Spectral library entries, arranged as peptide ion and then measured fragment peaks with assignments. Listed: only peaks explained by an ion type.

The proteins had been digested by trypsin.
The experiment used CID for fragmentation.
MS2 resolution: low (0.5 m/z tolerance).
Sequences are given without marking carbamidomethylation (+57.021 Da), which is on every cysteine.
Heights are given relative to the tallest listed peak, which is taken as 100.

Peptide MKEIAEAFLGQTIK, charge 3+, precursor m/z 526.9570
-----
773.3 = 7 [b7]
716.9 = 15 [b13++]
702.3 = 4 [b6]
659.3 = 25 [y6]
547.2 = 29 [y5 isotope]
546.2 = 100 [y5]
517.4 = 97 [b9++]
508.3 = 14 [b9-H2O++]
503.3 = 36 [y9++]
489.2 = 6 [y4]
483.3 = 9 [y13+++]
460.6 = 25 [b8++]
439.2 = 9 [y8++]
403.6 = 10 [y7++]
387.3 = 11 [b7++]
330.2 = 13 [y6++]
-----
Match confidence: 99%